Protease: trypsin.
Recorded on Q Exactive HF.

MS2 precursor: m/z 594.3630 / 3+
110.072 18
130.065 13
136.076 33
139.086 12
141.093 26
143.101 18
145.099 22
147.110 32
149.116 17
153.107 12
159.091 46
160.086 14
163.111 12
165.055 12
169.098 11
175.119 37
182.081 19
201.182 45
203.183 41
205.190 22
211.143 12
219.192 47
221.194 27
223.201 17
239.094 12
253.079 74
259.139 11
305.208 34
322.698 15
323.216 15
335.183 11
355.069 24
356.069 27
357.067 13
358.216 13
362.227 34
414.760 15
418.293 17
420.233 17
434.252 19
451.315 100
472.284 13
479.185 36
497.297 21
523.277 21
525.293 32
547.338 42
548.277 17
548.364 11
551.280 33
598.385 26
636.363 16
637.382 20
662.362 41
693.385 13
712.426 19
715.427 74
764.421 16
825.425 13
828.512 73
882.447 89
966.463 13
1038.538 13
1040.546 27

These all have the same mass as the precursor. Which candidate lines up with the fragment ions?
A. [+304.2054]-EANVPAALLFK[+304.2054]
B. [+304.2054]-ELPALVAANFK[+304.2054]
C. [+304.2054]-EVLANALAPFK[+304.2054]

Final answer: B, [+304.2054]-ELPALVAANFK[+304.2054].

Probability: 99%
Annotated peaks:
b1: 434.252
y1: 451.315
b2: 547.338
y2: 598.385
y3: 712.426
b4: 715.427
b5: 828.512
Probable co-eluting peptide: [+304.2054]-GYPAAFTR (2+), giving y1 175.119, b2 525.293, y6 662.362, b4 693.385, b5 764.421, y7 825.425